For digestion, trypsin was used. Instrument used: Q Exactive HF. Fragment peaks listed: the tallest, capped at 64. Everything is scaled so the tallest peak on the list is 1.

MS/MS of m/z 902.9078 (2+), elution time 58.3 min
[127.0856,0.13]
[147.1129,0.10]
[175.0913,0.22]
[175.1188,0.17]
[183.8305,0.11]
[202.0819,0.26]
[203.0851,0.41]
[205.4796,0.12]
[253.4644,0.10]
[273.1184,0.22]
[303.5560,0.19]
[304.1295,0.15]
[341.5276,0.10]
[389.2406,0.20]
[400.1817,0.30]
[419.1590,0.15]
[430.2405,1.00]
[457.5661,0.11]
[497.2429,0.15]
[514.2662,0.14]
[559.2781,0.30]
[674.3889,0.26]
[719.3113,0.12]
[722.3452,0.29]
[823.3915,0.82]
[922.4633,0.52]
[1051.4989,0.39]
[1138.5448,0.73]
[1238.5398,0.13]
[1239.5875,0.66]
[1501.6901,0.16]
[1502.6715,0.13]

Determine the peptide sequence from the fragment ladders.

Precursor m/z 902.9078, charge 2+, neutral mass 1803.801 Da.

y series, C-terminal residue first, counted from water plus a proton (19.018):
y1 175.1188: +156.1010 = R
y? 430.2405: +255.1217 = a stretch of undetermined residues
y? 559.2781: +129.0376 = E
y? 722.3452: +163.0671 = Y
y? 823.3915: +101.0463 = T
y? 922.4633: +99.0718 = V
y? 1051.4989: +129.0356 = E
y? 1138.5448: +87.0459 = S
y? 1239.5875: +101.0427 = T
y? 1501.6901: +262.1026 = a mass that would fit D + F
Step from the final y ion to the whole peptide (MH+): 303.12 = a mass that would fit M(+15.99) + R

Stepping through the b ions from the N-terminus, beginning from a proton (1.007):
b2 203.0851: +202.0778 = a mass that would fit A + M, or D + S, or T + T
b3 304.1295: +101.0444 = T
b4 419.1590: +115.0295 = D

Given the precursor mass, the b ion at 419.1590 and the y ion at 1239.5875 break bonds that are 147.07 apart: F

Putting the steps together: <gap 202.0778>TDFTSEVTYE<gap 255.1217>R. This is not a full sequence.

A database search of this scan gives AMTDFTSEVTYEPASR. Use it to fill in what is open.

202.0778 = AM (calculated 202.078)
255.1217 = PAS (calculated 255.122)
Whole peptide: calculated 1803.799 Da, measured 1803.801.

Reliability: 0.99
Peak labels:
- 175.1188: y1
- 430.2405: y4
- 559.2781: y5
- 722.3452: y6
- 823.3915: y7
- 922.4633: y8
- 1051.4989: y9
- 1138.5448: y10
- 1239.5875: y11
- 1501.6901: y13
- 203.0851: b2
- 304.1295: b3
- 419.1590: b4
- 175.0913: a2